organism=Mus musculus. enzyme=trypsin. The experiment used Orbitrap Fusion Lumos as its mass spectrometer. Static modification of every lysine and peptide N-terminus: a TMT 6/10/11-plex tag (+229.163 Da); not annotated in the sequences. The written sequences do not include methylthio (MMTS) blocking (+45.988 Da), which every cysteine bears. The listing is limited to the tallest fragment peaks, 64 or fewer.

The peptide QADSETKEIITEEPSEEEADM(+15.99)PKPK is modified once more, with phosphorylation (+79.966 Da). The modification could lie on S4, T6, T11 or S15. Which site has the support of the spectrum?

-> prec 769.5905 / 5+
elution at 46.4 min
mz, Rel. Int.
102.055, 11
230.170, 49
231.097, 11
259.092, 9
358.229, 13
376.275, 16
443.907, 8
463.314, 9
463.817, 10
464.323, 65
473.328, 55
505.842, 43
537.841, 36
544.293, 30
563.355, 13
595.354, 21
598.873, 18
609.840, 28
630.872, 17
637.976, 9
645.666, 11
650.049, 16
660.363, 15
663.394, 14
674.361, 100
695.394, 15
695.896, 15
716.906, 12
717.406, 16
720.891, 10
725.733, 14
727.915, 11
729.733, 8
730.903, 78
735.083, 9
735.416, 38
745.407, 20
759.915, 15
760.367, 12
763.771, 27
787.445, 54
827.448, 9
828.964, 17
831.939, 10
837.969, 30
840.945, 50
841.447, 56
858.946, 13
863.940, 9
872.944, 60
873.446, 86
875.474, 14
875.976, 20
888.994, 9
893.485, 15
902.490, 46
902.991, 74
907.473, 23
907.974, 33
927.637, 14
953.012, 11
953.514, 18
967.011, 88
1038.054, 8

Compatible with b(11)++ at 837.969, b(12)++ at 902.490 and b(13)++ at 967.011: S15. Not compatible: T11. b(8)++ at 674.361, b(9)++ at 730.903 and b(13)++ at 967.011 can be matched with the modification on S15, but not with it on T6. The fragment evidence, b(8)++ at 674.361, b(9)++ at 730.903 and b(13)++ at 967.011, agrees with S15 but not with S4. It sits on S15: QADSETKEIITEEPS(+79.97)EEEADM(+15.99)PKPK.

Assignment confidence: almost certain
Fragment matches:
674.361 → b(8)++
967.011 → b(13)++
730.903 → b(9)++
902.991 → b(12)++ isotope
464.323 → y(4)++
473.328 → y(2)
787.445 → b(10)++
230.170 → whole tag
902.490 → b(12)++
505.842 → y(5)-CH4SO++
537.841 → y(5)++
907.974 → y(12)-H3PO4++ isotope
544.293 → b(3)
837.969 → b(11)++
609.840 → b(7)++
907.473 → y(12)-H3PO4++
595.354 → y(6)++
598.873 → y(7)-CH4SO++
630.872 → y(7)++
828.964 → b(11)-H2O++
376.275 → y(1)
759.915 → y(9)++
695.896 → y(8)++ isotope
695.394 → y(8)++
893.485 → b(12)-H2O++
663.394 → y(8)-CH4SO++
927.637 → y(4)
563.355 → y(6)-CH4SO++
858.946 → y(11)-H3PO4++
358.229 → b(1)
760.367 → b(5)
231.097 → internal ET
727.915 → y(9)-CH4SO++
102.055 → E immonium
259.092 → internal EE
637.976 → y(12)+++